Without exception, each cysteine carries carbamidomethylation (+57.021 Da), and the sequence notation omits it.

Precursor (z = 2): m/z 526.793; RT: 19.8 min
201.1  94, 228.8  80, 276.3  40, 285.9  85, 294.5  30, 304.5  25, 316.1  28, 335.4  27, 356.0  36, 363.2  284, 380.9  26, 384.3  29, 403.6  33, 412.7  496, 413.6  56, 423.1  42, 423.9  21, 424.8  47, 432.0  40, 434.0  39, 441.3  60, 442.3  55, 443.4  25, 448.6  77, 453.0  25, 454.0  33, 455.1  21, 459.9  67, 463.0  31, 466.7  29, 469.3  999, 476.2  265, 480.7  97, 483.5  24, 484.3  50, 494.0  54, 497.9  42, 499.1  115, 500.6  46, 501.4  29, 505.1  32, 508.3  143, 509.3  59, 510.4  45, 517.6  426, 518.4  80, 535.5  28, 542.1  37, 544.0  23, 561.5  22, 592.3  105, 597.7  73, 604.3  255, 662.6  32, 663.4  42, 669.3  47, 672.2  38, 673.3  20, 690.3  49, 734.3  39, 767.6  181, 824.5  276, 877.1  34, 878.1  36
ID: DLGYKISTR - secure, 99%
Molecular formula: C46H77N13O15; Explained intensity: 59%; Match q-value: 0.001; Source protein: DNA-directed RNA polymerase subunit beta' (rpoC, A0A2T5IJC0); Residues: 645-653; Taxon: Trichococcus patagoniensis; Neutral mass: 1051.571 Da; Stretches of unproven order: S7-R9
Annotation:
201.1  94 a2, 228.8  80 n/a, 276.3  40 n/a, 285.9  85 b3, 294.5  30 n/a, 304.5  25 n/a, 316.1  28 n/a, 335.4  27 n/a, 356.0  36 n/a, 363.2  284 y3, 380.9  26 n/a, 384.3  29 n/a, 403.6  33 n/a, 412.7  496 y7++, 413.6  56 n/a, 423.1  42 n/a, 423.9  21 n/a, 424.8  47 n/a, 432.0  40 n/a, 434.0  39 n/a, 441.3  60 n/a, 442.3  55 n/a, 443.4  25 n/a, 448.6  77 n/a, 453.0  25 n/a, 454.0  33 n/a, 455.1  21 n/a, 459.9  67 n/a, 463.0  31 n/a, 466.7  29 n/a, 469.3  999 y8++, 476.2  265 y4, 480.7  97 n/a, 483.5  24 n/a, 484.3  50 n/a, 494.0  54 n/a, 497.9  42 n/a, 499.1  115 n/a, 500.6  46 n/a, 501.4  29 n/a, 505.1  32 n/a, 508.3  143 n/a, 509.3  59 n/a, 510.4  45 n/a, 517.6  426 precursor-H2O++, 518.4  80 n/a, 535.5  28 n/a, 542.1  37 n/a, 544.0  23 n/a, 561.5  22 n/a, 592.3  105 n/a, 597.7  73 n/a, 604.3  255 y5, 662.6  32 n/a, 663.4  42 n/a, 669.3  47 n/a, 672.2  38 b6-H2O, 673.3  20 n/a, 690.3  49 b6, 734.3  39 n/a, 767.6  181 y6, 824.5  276 y7, 877.1  34 n/a, 878.1  36 n/a

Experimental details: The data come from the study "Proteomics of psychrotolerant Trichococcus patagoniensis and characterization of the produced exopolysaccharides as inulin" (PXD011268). The sample was prepared from Trichococcus patagoniensis. The study examines cold adaptation in the psychrotolerant bacterium Trichococcus patagoniensis, which grows best at 30 °C but can grow below 0 °C and produces exopolysaccharide in the cold. Proteomes of cells grown at 0 °C and 30 °C were compared in quadruplicate cultures. Each sample was split into 4 gel slices, and the exopolysaccharide was characterised. Experimental condition: strain: DSM 18806T; material: cells; treatment: growth at 0 °C; extract: French press lysate, in-gel tryptic digest; fraction: gel slice a. Digestion was done with trypsin. How were the spectra acquired? On LTQ Orbitrap, using CID. Low-resolution MS/MS; allow 0.5 m/z on fragment masses.